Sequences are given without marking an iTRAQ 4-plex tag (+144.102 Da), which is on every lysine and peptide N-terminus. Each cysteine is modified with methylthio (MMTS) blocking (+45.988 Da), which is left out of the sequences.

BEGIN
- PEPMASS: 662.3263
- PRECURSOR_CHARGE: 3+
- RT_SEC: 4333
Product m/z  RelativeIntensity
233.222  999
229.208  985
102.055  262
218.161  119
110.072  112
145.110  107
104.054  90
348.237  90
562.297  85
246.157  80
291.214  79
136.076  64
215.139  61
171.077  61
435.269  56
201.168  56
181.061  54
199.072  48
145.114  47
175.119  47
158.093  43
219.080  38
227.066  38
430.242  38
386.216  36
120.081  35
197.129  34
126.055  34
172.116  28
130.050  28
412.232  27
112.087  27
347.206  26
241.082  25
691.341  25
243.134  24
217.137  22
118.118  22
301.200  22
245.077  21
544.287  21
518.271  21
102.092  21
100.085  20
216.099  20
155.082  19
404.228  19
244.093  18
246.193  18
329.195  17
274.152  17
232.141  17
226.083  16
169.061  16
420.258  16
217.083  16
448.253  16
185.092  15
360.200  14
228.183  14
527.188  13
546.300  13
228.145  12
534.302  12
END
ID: TTTNEELEDMLESGK (very strong)
PTMs: only the fixed ones
Chemical formula: C76[13C]6H137N19[15N]2O33S
Theoretical neutral mass: 1983.9550 Da
Explained intensity: 26%
Taxon: Mus musculus
Neutral mass: 1983.957 Da
Order not shown by the fragments: E6-E12
Matched peaks: 102.055 (Imm-E), 104.054 (Imm-M), 145.110 (tag ion), 218.161 (a1), 246.157 (b1), 291.214 (y1), 329.195 (b2-H2O), 347.206 (b2), 348.237 (y2), 420.258 (a3), 430.242 (b3-H2O), 435.269 (y3), 448.253 (b3), 534.302 (a4), 544.287 (b4-H2O), 546.300 (y4-H2O), 562.297 (b4), 691.341 (b5)

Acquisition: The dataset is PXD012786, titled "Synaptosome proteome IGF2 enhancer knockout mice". Sample: Mus musculus. Sample details: strain: 129S1 background; material: striatal synaptosomes; itraq channels: wild type and Igf2 enhancer knockout striatum pools. The enzyme used for digestion was trypsin. Instrument: Q Exactive.